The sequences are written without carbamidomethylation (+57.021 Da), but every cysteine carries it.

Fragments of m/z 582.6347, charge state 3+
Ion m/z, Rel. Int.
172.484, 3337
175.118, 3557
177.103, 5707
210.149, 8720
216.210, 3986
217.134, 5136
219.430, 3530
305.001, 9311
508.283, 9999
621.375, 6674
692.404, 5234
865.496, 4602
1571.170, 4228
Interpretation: GFFDDLVSPFLGLYR (confidence 90%)
PTMs: none
Chemical formula: C85H120N18O22
Cleavages seen: 4 of 14
Precursor neutral mass: 1744.882 Da
Order not fixed by the main ion series: G1-S8, P9-F10, G12-Y14
Fragment annotation:
508.28  y4
621.38  y5
177.10  a2
865.50  y7
175.12  y1

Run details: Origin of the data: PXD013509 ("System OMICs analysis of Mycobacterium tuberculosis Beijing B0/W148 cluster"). Taxonomy: Mycobacterium tuberculosis. The proteins had been digested by trypsin. Instrument used: Q Exactive.